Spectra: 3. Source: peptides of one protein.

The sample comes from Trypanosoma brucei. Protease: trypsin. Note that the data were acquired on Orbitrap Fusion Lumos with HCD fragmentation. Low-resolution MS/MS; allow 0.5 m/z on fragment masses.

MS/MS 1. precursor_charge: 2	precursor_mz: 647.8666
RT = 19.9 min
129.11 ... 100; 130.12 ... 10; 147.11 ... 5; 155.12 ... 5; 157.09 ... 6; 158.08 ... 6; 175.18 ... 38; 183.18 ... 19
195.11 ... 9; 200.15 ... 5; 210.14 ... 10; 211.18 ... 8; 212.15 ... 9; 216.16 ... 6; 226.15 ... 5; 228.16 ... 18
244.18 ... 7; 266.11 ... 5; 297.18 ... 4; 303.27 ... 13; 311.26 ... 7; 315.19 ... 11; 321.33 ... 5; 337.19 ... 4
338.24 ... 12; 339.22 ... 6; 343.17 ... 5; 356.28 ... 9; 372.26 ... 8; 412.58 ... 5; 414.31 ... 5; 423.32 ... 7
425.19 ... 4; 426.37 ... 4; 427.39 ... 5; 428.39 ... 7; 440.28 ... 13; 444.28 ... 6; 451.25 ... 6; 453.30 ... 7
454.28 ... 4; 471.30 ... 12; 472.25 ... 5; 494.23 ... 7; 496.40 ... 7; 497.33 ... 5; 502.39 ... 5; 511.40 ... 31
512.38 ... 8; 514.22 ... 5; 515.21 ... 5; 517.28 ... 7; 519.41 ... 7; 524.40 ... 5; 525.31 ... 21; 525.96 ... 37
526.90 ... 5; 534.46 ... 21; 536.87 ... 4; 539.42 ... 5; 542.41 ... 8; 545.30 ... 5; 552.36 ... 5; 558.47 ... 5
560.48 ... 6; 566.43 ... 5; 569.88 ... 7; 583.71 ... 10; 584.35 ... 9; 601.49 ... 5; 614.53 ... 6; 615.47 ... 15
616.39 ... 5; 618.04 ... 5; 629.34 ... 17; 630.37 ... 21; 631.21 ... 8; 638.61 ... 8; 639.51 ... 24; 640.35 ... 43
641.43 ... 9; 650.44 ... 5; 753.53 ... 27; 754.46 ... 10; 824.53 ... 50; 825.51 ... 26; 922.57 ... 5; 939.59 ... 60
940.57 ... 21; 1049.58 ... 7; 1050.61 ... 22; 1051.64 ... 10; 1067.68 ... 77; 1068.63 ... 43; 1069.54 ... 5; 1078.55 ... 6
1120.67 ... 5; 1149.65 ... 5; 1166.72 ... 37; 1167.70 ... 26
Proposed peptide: KVQDAIEAHKR, probability 0.99
Fragment assignments: 175.18 -> y1 | 303.27 -> y2 | 440.28 -> y3 | 511.40 -> y4 | 640.35 -> y5 | 753.53 -> y6 | 824.53 -> y7 | 939.59 -> y8 | 1067.68 -> y9 | 534.46 -> y9++ | 1166.72 -> y10 | 228.16 -> b2 | 356.28 -> b3 | 471.30 -> b4 | 542.41 -> b5 | 1120.67 -> b10 | 423.32 -> y3-NH3 | 922.57 -> y8-NH3 | 1049.58 -> y9-H2O | 1050.61 -> y9-NH3 | 1149.65 -> y10-NH3 | 210.14 -> b2-H2O | 338.24 -> b3-H2O | 453.30 -> b4-H2O | 524.40 -> b5-H2O | 525.31 -> b5-NH3 | 200.15 -> a2 | 472.25 -> b4 13C | 512.38 -> y4 13C | 641.43 -> y5 13C | 754.46 -> y6 13C | 825.51 -> y7 13C | 940.57 -> y8 13C | 1051.64 -> y9-NH3 13C | 1068.63 -> y9 13C | 1167.70 -> y10 13C

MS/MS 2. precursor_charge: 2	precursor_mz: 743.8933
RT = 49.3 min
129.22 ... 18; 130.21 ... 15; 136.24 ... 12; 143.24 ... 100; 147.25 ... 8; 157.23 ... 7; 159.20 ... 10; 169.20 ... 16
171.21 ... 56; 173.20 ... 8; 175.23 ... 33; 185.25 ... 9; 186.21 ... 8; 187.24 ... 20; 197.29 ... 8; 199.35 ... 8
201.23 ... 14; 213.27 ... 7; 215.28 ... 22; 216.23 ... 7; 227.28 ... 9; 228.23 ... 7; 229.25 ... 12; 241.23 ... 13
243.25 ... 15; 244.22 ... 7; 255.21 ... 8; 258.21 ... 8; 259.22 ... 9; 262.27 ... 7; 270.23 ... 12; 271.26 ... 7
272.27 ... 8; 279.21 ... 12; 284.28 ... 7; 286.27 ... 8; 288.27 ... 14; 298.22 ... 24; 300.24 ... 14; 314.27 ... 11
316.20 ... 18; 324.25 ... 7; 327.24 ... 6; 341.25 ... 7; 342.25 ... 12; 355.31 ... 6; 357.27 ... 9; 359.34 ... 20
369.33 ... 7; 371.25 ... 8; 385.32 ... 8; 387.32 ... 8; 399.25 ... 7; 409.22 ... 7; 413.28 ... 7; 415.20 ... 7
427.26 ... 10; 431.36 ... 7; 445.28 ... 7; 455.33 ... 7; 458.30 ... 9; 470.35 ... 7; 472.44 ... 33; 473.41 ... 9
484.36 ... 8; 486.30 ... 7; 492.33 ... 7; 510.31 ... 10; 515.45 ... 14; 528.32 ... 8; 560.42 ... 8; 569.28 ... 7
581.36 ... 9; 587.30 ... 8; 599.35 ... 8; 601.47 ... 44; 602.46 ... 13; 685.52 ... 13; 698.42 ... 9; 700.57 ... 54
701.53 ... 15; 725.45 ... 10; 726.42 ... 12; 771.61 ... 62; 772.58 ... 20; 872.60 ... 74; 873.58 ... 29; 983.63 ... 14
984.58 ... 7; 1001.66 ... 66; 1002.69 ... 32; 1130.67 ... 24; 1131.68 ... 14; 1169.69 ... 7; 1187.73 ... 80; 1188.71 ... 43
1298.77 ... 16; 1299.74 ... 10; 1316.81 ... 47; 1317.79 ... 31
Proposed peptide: AVEGEETAVELAIR, probability 0.99
Fragment assignments: 175.23 -> y1 | 288.27 -> y2 | 359.34 -> y3 | 472.44 -> y4 | 601.47 -> y5 | 700.57 -> y6 | 771.61 -> y7 | 872.60 -> y8 | 1001.66 -> y9 | 1130.67 -> y10 | 1187.73 -> y11 | 1316.81 -> y12 | 171.21 -> b2 | 300.24 -> b3 | 357.27 -> b4 | 486.30 -> b5 | 157.23 -> y1-H2O | 270.23 -> y2-H2O | 341.25 -> y3-H2O | 455.33 -> y4-NH3 | 983.63 -> y9-H2O | 1169.69 -> y11-H2O | 1298.77 -> y12-H2O | 698.42 -> b7-H2O | 143.24 -> a2 | 272.27 -> a3 | 458.30 -> a5 | 587.30 -> a6 | 473.41 -> y4 13C | 602.46 -> y5 13C | 701.53 -> y6 13C | 772.58 -> y7 13C | 873.58 -> y8 13C | 1002.69 -> y9 13C | 1131.68 -> y10 13C | 1188.71 -> y11 13C | 1317.79 -> y12 13C

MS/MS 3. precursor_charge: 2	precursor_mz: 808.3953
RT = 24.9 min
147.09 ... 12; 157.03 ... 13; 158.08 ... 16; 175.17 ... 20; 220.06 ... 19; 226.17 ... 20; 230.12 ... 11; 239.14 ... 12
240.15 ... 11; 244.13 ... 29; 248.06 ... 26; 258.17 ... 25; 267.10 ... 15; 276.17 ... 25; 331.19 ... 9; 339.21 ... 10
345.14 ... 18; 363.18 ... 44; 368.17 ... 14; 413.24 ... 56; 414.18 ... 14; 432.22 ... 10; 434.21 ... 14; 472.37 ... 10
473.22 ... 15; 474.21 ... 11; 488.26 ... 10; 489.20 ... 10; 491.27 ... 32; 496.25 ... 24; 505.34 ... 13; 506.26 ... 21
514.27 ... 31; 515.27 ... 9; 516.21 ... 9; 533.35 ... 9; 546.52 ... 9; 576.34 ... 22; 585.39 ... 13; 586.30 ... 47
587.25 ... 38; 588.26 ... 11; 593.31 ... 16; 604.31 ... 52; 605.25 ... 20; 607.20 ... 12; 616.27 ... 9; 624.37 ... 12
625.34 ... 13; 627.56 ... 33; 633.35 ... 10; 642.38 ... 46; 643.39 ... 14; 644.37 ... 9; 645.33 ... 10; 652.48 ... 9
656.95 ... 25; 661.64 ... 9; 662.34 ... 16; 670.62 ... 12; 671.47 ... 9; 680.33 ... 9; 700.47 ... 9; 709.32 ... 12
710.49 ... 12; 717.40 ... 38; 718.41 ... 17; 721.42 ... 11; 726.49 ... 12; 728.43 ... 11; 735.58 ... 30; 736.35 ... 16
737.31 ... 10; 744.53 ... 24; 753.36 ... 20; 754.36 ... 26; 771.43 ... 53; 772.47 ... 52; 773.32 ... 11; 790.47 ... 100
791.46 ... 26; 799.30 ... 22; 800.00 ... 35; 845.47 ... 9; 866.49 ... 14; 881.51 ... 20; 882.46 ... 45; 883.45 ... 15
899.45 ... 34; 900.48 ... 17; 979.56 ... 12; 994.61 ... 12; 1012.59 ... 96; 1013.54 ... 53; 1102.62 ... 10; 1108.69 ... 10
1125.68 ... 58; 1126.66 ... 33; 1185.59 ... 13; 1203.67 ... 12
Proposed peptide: C(cam)SDKLLQEGATHEK, probability 0.99
Fragment assignments: 147.09 -> y1 | 276.17 -> y2 | 413.24 -> y3 | 514.27 -> y4 | 585.39 -> y5 | 642.38 -> y6 | 771.43 -> y7 | 899.45 -> y8 | 1012.59 -> y9 | 1125.68 -> y10 | 627.56 -> y11++ | 728.43 -> y13++ | 248.06 -> b2 | 363.18 -> b3 | 491.27 -> b4 | 604.31 -> b5 | 717.40 -> b6 | 845.47 -> b7 | 1102.62 -> b10 | 1203.67 -> b11 | 735.58 -> b13++ | 258.17 -> y2-H2O | 496.25 -> y4-H2O | 624.37 -> y6-H2O | 625.34 -> y6-NH3 | 753.36 -> y7-H2O | 754.36 -> y7-NH3 | 881.51 -> y8-H2O | 230.12 -> b2-H2O | 345.14 -> b3-H2O | 473.22 -> b4-H2O | 586.30 -> b5-H2O | 700.47 -> b6-NH3 | 1185.59 -> b11-H2O | 220.06 -> a2 | 576.34 -> a5 | 414.18 -> y3 13C | 515.27 -> y4 13C | 605.25 -> b5 13C | 643.39 -> y6 13C | 718.41 -> b6 13C | 900.48 -> y8 13C | 1013.54 -> y9 13C | 1126.66 -> y10 13C

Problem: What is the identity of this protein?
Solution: Paraflagellar rod component, putative (Tb11.01.5100, Q382I7).

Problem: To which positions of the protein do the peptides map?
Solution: KVQDAIEAHKR (193-203), CSDKLLQEGATHEK (286-299), AVEGEETAVELAIR (572-585).

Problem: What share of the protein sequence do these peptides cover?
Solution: covered=39; length=592 residues; coverage=7%